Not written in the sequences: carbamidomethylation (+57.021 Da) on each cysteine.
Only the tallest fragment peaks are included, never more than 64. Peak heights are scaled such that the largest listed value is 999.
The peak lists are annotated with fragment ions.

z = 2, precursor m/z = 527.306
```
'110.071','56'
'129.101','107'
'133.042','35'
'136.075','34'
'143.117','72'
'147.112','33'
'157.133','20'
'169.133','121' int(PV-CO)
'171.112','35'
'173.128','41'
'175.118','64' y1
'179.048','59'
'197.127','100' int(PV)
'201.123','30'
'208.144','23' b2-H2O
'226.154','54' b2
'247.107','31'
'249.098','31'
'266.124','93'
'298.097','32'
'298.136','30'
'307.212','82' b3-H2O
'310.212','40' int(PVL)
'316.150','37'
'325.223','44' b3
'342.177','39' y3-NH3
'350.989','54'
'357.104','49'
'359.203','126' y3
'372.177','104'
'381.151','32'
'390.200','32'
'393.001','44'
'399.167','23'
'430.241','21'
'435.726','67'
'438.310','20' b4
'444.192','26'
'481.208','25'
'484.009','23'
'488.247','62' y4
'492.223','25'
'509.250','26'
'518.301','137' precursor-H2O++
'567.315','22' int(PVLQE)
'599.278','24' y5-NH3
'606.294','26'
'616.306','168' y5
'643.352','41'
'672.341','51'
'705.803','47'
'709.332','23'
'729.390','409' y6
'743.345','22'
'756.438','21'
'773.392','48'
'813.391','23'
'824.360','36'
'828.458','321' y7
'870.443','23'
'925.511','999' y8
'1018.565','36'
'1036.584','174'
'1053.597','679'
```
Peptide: KPVLQEPSR (99%)
Modified residues: none; Chemical formula: C46H80N14O14; Stretches of unproven order: P7-S8

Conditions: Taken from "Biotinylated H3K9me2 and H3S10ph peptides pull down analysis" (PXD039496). Taxon: Mus musculus. Conditions of this sample: strain: EGFP-SSC cell line; material: spermatogonial stem cell lysate; treatment: H3S10ph peptide bait; time: 48 h differentiation co-culture; extract: biotin-streptavidin peptide pull-down, on-bead digest. The digesting enzyme was trypsin. Measured on Orbitrap Fusion Lumos. These are deconvoluted peaks, so an ion of higher charge, the precursor included, can appear at its 1+ m/z.